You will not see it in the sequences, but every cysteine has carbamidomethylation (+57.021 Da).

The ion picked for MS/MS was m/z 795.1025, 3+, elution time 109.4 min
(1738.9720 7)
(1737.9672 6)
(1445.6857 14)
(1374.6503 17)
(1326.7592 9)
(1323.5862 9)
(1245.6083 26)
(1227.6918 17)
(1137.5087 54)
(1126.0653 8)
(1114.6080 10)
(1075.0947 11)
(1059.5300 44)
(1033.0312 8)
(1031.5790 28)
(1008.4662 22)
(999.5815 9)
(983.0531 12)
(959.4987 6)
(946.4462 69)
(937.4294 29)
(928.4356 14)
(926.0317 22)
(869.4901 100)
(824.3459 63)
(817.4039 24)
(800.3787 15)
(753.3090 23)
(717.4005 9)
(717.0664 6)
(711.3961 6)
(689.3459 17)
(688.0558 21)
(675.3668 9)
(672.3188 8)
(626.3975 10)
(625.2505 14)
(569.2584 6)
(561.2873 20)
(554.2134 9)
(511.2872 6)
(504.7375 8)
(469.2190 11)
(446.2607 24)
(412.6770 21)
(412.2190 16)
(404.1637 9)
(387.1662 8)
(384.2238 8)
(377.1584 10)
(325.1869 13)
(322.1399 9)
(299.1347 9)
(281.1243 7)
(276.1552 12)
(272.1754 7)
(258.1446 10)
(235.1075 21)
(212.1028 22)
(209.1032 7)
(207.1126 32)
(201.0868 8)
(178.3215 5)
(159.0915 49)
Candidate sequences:
* SFSPNLPSNLVLDKPVSGPLSSK, 0.90
Modified residues: none
Monoisotopic mass: 2382.2795 Da
Mass error: +2.6 ppm
Share of listed intensity explained: 34%
Cleavages seen: 10 of 22
What each peak is: 207.1126 is a2, 235.1075 is b2, 281.1243 is internal SPN-H2O, 299.1347 is internal SPN, 322.1399 is b3, 325.1869 is internal PNL, 412.2190 is internal SPNL, 511.2872 is internal PSNLV, 675.3668 is y7, 688.0558 is y20+++, 717.0664 is y21+++, 717.4005 is y21+++ isotope, 869.4901 is y17++, 926.0317 is y18++, 983.0531 is y19++, 999.5815 is y10, 1031.5790 is y20++, 1075.0947 is y21++, 1114.6080 is y11, 1227.6918 is y12, 1326.7592 is y13, 1737.9672 is y17, 1738.9720 is y17 isotope
Probably co-isolated: AHCANAQALAEWLEQQDGIEK/3 at m/z 794.71, with 209.1032 is b2, 276.1552 is y2, 446.2607 is y4, 554.2134 is b5, 561.2873 is y5, 625.2505 is b6, 689.3459 is y6, 753.3090 is b7, 817.4039 is y7, 824.3459 is b8, 937.4294 is b9, 946.4462 is y8, 1008.4662 is b10, 1059.5300 is y9, 1137.5087 is b11, 1245.6083 is y10, 1323.5862 is b12, 1374.6503 is y11, 1445.6857 is y12

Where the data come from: Sample conditions: organism: Homo sapiens; method: Orbitrap Fusion Lumos, trypsin digest, EThcD. For digestion, trypsin was used. Note that fragmentation was by HCD.